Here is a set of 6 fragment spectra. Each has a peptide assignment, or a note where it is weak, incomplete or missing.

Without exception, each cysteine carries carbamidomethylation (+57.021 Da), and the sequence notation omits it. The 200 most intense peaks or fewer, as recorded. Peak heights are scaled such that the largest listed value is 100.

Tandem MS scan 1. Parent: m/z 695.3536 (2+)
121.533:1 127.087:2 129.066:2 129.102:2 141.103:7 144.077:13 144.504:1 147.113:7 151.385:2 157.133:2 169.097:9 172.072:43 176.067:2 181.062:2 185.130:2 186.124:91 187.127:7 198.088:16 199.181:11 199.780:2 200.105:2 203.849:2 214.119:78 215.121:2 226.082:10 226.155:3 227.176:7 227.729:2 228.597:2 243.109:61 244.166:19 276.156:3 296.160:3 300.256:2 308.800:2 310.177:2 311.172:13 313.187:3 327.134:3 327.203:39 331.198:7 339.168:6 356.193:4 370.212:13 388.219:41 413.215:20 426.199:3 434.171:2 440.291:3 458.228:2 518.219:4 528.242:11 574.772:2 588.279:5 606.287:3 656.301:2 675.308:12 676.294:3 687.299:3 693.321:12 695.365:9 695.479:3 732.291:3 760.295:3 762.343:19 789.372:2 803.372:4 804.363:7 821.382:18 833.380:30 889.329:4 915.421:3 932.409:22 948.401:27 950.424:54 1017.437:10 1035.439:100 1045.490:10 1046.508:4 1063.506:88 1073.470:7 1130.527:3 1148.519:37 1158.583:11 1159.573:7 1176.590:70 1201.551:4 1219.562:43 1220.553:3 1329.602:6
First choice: NVILEQSW(diox)GSPK
Confidence: 90%
Calculated mass: 1388.6936 Da
Error: -0.7 ppm
Share of listed intensity explained: 52%
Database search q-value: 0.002
Observed mass: 1388.693 Da
Peak labels:
mz,ion
147.113,y1
244.166,y2
331.198,y3
388.219,y4
606.287,y5
693.321,y6
821.382,y7
950.424,y8
1063.506,y9
1176.590,y10
214.119,b2
327.203,b3
440.291,b4
129.102,y1-18
226.155,y2-18
313.187,y3-18
370.212,y4-18
588.279,y5-18
675.308,y6-18
676.294,y6-17
803.372,y7-18
932.409,y8-18
1045.490,y9-18
1158.583,y10-18
310.177,b3-17
186.124,a2
199.181,internal-IL-28
227.176,internal-IL
434.171,internal-QSW(diox)
458.228,internal-LEQS
187.127,a2 isotope
215.121,b2 isotope

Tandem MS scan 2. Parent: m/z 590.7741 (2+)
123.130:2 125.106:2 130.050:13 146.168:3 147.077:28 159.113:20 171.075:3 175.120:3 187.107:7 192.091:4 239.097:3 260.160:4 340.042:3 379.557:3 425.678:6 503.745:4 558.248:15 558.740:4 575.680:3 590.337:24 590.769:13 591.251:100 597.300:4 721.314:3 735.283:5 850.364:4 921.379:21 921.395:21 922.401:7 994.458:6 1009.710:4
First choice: SVEMHHEALQ
Confidence: 99%
Calculated mass: 1179.5343 Da
Error: -0.5 ppm
Share of listed intensity explained: 36%
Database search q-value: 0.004
Observed mass: 1179.534 Da
Peak labels:
mz,ion
147.077,y1
260.160,y2
597.300,y5
994.458,y8
187.107,b2
721.314,b6
850.364,b7
425.678,b7^2
921.395,b8
130.050,y1-17
159.113,a2
922.401,b8 isotope

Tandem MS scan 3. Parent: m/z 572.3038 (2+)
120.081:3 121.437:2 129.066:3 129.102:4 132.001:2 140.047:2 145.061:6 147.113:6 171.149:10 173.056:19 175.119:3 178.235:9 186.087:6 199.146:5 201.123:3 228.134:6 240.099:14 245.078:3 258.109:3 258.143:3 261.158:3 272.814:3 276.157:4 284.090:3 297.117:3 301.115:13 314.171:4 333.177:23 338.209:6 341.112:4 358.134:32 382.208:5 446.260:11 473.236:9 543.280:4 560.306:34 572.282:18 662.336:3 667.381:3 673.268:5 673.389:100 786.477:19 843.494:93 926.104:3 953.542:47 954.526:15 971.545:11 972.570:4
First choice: (carb)-EQGILNLGEK
Confidence: 90%
Calculated mass: 1142.5932 Da
Error: -0.1 ppm
Share of listed intensity explained: 78%
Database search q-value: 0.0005
Observed mass: 1142.593 Da
Peak labels:
mz,ion
147.113,y1
276.157,y2
333.177,y3
446.260,y4
560.306,y5
673.389,y6
786.477,y7
843.494,y8
971.545,y9
173.056,b1
301.115,b2
358.134,b3
129.102,y1-18
258.143,y2-18
543.280,y5-17
953.542,y9-18
954.526,y9-17
284.090,b2-17
341.112,b3-17
145.061,a1
186.087,internal-QG
228.134,internal-LN

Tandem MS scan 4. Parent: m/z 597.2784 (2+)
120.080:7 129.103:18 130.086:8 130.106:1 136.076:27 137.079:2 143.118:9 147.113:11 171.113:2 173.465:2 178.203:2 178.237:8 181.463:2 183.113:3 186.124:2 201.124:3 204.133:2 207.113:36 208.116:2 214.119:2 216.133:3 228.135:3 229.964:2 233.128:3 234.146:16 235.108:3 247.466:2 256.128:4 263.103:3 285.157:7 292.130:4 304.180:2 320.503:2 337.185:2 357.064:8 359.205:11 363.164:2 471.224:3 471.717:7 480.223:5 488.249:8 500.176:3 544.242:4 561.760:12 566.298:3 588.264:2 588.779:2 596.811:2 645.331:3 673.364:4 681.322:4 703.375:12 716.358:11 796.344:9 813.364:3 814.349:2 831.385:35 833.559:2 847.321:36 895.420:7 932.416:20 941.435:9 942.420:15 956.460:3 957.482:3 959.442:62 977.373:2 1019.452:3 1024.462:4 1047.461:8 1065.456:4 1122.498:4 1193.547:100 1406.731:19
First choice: AYQDAFEISK and a sodium ion in place of a proton (+21.982 Da), position not fixed by the fragments
Confidence: 90%
Observed mass: 1192.542 Da
Peak labels:
mz,ion
147.113,y1
234.146,y2
645.331,y5
716.358,y6
831.385,y7
959.442,y8
480.223,y8^2
1122.498,y9
561.760,y9^2
235.108,b2
363.164,b3
847.321,b7
129.103,y1-18
130.086,y1-17
216.133,y2-18
813.364,y7-18
814.349,y7-17
941.435,y8-18
942.420,y8-17
471.224,y8-18^2
471.717,y8-17^2
207.113,a2
588.264,prec-18^2
1193.547,prec
183.113,internal-IS-18
201.124,internal-IS
292.130,internal-YQ
120.080,F immonium
136.076,Y immonium
130.106,y1-18 isotope
137.079,Y immonium isotope
208.116,a2 isotope

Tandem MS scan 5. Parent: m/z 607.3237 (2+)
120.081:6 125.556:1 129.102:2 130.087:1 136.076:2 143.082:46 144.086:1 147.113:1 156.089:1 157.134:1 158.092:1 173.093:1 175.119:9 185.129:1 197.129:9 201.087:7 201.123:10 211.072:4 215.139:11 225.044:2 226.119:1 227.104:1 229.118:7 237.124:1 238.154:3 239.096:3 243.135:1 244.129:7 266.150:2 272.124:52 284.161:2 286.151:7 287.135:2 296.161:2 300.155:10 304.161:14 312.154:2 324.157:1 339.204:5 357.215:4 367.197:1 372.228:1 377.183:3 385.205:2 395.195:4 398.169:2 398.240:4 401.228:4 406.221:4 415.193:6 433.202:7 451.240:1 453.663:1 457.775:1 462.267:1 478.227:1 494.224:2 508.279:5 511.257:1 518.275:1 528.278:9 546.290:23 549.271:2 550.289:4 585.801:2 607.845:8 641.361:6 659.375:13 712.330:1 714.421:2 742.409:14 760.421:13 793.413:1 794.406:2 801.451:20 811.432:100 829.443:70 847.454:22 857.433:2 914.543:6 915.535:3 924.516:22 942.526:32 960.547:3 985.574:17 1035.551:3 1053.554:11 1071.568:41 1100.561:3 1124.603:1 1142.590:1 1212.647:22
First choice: AAEIST(-h2o)ILEER
Confidence: 50%
Close rivals: AAEIS(-h2o)TILEER, probability 40%; another sequence or form, probability 10%
Observed mass: 1212.633 Da
Peak labels for the first candidate:
mz,ion
175.119,y1
304.161,y2
433.202,y3
546.290,y4
659.375,y5
742.409,y6
829.443,y7
942.526,y8
1071.568,y9
1142.590,y10
143.082,b2
272.124,b3
385.205,b4
158.092,y1-17
286.151,y2-18
287.135,y2-17
415.193,y3-18
528.278,y4-18
641.361,y5-18
811.432,y7-18
406.221,y7-18^2
924.516,y8-18
1053.554,y9-18
1124.603,y10-18
367.197,b4-18
244.129,a3
357.215,a4
173.093,internal-AE-28
197.129,internal-T(-h2o)I
201.087,internal-AE
201.123,internal-IS
215.139,internal-EI-28
243.135,internal-EI
266.150,internal-IST(-h2o)-18
284.161,internal-IST(-h2o)
144.086,b2 isotope

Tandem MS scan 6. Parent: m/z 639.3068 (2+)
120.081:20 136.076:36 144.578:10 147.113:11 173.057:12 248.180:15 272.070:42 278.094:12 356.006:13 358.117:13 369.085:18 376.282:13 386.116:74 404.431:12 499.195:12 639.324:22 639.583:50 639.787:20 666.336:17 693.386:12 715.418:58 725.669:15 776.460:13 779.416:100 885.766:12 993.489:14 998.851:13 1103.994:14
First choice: CQ(-nh3)NILMQM(ox)LK
Confidence: 45%
Close rivals: CQ(-nh3)NILM(ox)QMLK, probability 25%; CQN(-nh3)ILM(ox)QMLK, probability 5%; another sequence or form, probability 25%
Observed mass: 1276.599 Da
Peak labels for the first candidate:
mz,ion
147.113,y1
666.336,y5
779.416,y6
272.070,b2
386.116,b3
499.195,b4
715.418,y6-64
369.085,b3-17
358.117,a3

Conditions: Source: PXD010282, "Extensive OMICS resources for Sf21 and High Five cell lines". Species listed for the study: Spodoptera frugiperda and Trichoplusia ni. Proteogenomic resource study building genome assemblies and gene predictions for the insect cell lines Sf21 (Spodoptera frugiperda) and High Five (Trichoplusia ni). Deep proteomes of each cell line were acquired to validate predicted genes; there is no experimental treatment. Proteins were cut into peptides with trypsin. Peaks come from MaxQuant's processed lists, in which most multiply charged fragments are given as 1+.